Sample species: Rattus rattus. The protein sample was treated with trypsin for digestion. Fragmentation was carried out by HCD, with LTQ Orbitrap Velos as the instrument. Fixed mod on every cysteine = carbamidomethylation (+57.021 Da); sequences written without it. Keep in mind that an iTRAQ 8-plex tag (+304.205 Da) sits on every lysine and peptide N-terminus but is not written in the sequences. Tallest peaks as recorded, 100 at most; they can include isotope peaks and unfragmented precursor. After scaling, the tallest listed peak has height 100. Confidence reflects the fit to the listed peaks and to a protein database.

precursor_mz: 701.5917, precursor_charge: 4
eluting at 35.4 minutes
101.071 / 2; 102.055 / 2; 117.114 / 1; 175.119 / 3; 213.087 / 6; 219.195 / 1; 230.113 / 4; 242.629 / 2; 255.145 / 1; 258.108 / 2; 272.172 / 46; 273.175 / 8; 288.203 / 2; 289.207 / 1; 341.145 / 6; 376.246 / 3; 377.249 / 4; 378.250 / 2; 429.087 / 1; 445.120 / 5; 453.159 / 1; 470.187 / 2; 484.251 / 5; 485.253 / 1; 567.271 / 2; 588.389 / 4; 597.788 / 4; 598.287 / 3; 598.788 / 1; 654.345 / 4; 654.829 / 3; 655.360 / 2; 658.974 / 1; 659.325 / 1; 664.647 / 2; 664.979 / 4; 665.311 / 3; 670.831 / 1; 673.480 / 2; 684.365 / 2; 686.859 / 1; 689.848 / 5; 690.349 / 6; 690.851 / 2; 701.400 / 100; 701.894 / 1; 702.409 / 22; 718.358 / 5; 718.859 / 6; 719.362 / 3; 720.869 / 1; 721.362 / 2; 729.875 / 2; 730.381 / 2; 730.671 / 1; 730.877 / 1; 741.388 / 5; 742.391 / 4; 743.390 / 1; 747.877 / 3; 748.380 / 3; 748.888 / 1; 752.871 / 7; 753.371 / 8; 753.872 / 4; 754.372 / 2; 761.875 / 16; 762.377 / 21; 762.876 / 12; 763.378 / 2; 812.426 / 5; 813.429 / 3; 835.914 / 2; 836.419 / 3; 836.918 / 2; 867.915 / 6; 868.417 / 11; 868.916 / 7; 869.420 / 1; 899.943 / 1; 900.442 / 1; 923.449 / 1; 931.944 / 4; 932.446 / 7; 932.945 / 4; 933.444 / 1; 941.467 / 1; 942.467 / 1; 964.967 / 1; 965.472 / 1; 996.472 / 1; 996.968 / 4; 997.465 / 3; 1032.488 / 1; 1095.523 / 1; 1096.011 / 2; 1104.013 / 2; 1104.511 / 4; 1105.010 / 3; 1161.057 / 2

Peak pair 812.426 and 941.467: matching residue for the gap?
A residue mass of 129.043, that of glutamate (E), matches the observed gap of 129.041.

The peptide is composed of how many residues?
23 residues in total.

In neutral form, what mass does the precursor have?
With 1.00728 as the proton mass, (m/z − 1.00728) × 4 = 2802.338 Da.

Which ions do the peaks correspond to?
101.071 (imm Q), 102.055 (imm E), 117.114 (tag reporter), 175.119 (y1), 213.087 (int PD), 230.113 (int EQ-CO), 242.629 (y4^2), 255.145 (y2-NH3), 258.108 (int EQ), 272.172 (y2), 273.175 (y2 M+1), 341.145 (int PDQ), 470.187 (int PDQE), 484.251 (y4), 485.253 (y4 M+1), 567.271 (b2), 597.788 (b7^2), 598.287 (b7^2 M+1), 598.788 (b7^2 M+2), 689.848 (b9^2), 690.349 (b9^2 M+1), 690.851 (b9^2 M+2), 718.358 (b10^2), 718.859 (b10^2 M+1), 719.362 (b10^2 M+2), 741.388 (y7), 742.391 (y7 M+1), 743.390 (y7 M+2), 752.871 (b11-H2O^2), 753.371 (b11-H2O^2 M+1), 753.872 (b11-H2O^2 M+2), 754.372 (b11-H2O^2 M+3), 761.875 (b11^2), 762.377 (b11^2 M+1), 762.876 (b11^2 M+2), 763.378 (b11^2 M+3), 812.426 (y8), 813.429 (y8 M+1), 867.915 (b13^2), 868.417 (b13^2 M+1), 868.916 (b13^2 M+2), 869.420 (b13^2 M+3), 923.449 (y9-H2O), 931.944 (b14^2), 932.446 (b14^2 M+1), 932.945 (b14^2 M+2), 933.444 (b14^2 M+3), 941.467 (y9), 942.467 (y9 M+1), 996.472 (b15^2), 1104.013 (b18^2), 1104.511 (b18^2 M+1), 1105.010 (b18^2 M+2)

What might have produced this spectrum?
M[Oxidation]DEQRVDLAGSPDQEASGLPDPR 99%